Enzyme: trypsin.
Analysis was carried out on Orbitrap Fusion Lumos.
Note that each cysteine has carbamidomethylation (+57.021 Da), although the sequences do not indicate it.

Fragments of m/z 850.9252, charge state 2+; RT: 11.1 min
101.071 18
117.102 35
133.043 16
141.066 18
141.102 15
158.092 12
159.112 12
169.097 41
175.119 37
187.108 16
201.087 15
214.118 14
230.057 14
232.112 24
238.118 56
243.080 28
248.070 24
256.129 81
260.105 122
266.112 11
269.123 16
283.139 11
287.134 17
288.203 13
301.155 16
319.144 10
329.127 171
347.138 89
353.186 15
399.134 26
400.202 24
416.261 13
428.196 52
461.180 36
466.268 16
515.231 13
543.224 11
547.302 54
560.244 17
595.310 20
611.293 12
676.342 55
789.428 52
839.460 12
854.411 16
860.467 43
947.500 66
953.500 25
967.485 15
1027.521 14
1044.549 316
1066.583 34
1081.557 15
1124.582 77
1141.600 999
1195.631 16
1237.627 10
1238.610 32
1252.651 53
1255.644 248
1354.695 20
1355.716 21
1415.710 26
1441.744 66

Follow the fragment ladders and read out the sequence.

Precursor m/z = 850.9252, charge = 2+, neutral mass = 1699.836 Da.

Starting from water plus a proton (19.018), the y series reads from the C-terminus:
y1 175.119: +156.101 = R
y2 288.203: +113.084 = L/I
y3 416.261: +128.058 = Q
y4 547.302: +131.041 = M
y5 676.342: +129.040 = E
y6 789.428: +113.086 = L/I
y7 860.467: +71.039 = A
y8 947.500: +87.033 = S
y9 1044.549: +97.049 = P
y10 1141.600: +97.051 = P
y11 1255.644: +114.044 = N
y13 1441.744: +186.100 = a gap (could be S + V, in either order)
From the last y ion up to MH+: 259.10 = a gap (could be C(+57.02) + V, or M + Q, in either order)

b series, N-terminal residue first, counted from a proton (1.007):
b2 260.105: +259.098 = a gap (could be C(+57.02) + V, or M + Q, in either order)
b3 347.138: +87.033 = S
b5 560.244: +213.106 = a gap (could be G + R, or N + V, in either order)

Joining the ladders at b 347.138 and y 1255.644: 99.07 = V

Together the steps give {259.098}SVNPPSALEMQLR, with each open stretch written as its mass. Read L as L or I.

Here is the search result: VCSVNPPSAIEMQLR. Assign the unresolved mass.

259.098: VC(cam), 259.099 by calculation
The peptide's calculated mass is 1699.839 Da.

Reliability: confident
Annotated peaks: 1141.600 (y10); 1044.549 (y9); 1255.644 (y11); 329.127 (b3-18); 260.105 (b2); 347.138 (b3); 256.129 (internal PSA); 1124.582 (y10-17); 1441.744 (y13); 947.500 (y8); 238.118 (internal PSA-18); 676.342 (y5); 547.302 (y4); 428.196 (b4-18); 789.428 (y6); 860.467 (y7); 169.097 (internal SV-18); 175.119 (y1); 461.180 (internal CSVN); 1238.610 (y11-17); 232.112 (a2); 248.070 (internal CS); 595.310 (internal PPSAIE); 101.071 (Imm-Q); 560.244 (b5); 466.268 (internal PPSAI); 187.108 (internal SV); 133.043 (Imm-C(cam)); 230.057 (internal CS-18); 1027.521 (y9-17); 214.118 (internal VN); 288.203 (y2); 416.261 (y3); 158.092 (y1-17); 159.112 (internal SV-28); 543.224 (b5-17); 1237.627 (y11-18); 319.144 (a3)